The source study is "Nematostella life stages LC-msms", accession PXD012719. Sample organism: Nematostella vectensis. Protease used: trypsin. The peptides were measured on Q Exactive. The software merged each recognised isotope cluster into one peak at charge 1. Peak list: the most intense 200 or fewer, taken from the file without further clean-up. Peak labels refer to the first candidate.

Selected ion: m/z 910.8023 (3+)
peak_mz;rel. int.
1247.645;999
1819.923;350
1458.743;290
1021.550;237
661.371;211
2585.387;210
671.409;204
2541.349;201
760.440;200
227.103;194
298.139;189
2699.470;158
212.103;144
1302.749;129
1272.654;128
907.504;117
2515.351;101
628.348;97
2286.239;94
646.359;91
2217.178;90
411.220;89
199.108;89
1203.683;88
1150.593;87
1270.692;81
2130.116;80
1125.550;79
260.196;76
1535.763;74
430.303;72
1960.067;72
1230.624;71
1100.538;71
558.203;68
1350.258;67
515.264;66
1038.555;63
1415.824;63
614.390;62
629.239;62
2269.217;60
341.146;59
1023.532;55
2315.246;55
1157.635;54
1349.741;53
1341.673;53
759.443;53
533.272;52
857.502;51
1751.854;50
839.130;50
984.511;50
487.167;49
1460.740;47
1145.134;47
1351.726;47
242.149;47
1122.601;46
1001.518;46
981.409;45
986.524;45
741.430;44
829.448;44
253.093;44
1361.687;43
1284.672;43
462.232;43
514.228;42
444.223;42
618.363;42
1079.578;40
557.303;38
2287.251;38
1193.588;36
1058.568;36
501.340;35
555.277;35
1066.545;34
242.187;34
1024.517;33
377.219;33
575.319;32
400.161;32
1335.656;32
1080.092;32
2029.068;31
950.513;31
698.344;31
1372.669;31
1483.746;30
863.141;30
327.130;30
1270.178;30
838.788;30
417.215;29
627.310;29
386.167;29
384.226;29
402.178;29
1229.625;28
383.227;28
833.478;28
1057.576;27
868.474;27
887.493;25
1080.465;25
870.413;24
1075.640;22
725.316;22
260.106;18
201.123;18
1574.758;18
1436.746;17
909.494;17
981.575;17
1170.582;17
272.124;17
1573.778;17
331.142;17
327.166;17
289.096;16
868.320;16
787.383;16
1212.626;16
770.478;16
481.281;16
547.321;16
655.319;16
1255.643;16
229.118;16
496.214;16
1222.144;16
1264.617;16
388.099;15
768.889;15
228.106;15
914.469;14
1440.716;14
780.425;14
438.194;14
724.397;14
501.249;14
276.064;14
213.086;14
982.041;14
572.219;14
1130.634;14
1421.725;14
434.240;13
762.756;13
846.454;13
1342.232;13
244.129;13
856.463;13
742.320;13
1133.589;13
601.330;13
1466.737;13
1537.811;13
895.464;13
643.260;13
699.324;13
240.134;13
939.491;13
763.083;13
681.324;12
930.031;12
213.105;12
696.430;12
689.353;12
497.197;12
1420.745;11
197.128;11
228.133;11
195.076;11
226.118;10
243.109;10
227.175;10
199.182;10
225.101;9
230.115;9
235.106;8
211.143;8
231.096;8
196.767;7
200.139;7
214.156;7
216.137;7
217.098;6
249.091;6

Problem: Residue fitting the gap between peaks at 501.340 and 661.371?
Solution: A gap of 160.031 fits cysteine (C) with carbamidomethylation, residue mass 160.031.

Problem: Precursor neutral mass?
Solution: (m/z − 1.00728) × 3 = 2729.385 Da.

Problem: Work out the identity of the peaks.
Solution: 260.196 y2; 430.303 y4; 501.340 y5; 661.371 y6; 760.440 y7; 907.504 y8; 1021.550 y9; 1150.593 y10; 1247.645 y11; 1361.687 y12; 1458.743 y13; 1573.778 y14; 787.383 y14 2+; 201.123 b2; 462.232 b5; 575.319 b6; 646.359 b7; 759.443 b8; 887.493 b9; 1058.568 b11; 1157.635 b12; 1272.654 b13; 1483.746 b15; 242.187 y2-H2O; 1229.625 y11-H2O; 1230.624 y11-NH3; 1440.716 y13-H2O; 240.134 b3-H2O; 444.223 b5-H2O; 557.303 b6-H2O; 628.348 b7-H2O; 741.430 b8-H2O; 984.511 b10-NH3; 1255.643 b13-NH3; 1466.737 b15-NH3; 434.240 a5; 547.321 a6; 618.363 a7; 242.149 internal GLA; 272.124 internal GVD; 289.096 internal C[Carbamidomethyl]AG; 327.130 internal DPN; 331.142 internal VC[Carbamidomethyl]A; 341.146 internal NPE; 386.167 internal NGVD; 402.178 internal C[Carbamidomethyl]AGI

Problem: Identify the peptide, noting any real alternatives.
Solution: LSGFGLAIQNGVDPNPENFVC[Carbamidomethyl]AGIIK, probability 99%

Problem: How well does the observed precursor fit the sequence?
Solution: Compared with the calculated m/z (910.8022), the error amounts to +0.1 ppm.

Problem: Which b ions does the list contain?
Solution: b2, b5, b6, b7, b8, b9, b11, b12, b13 and b15.

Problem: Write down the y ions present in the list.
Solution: y2, y4, y5, y6, y7, y8, y9, y10, y11, y12, y13 and y14.

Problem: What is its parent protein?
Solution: AP-2 complex subunit alpha (NEMVEDRAFT_v1g236331, A7RH33), residues 873 to 898.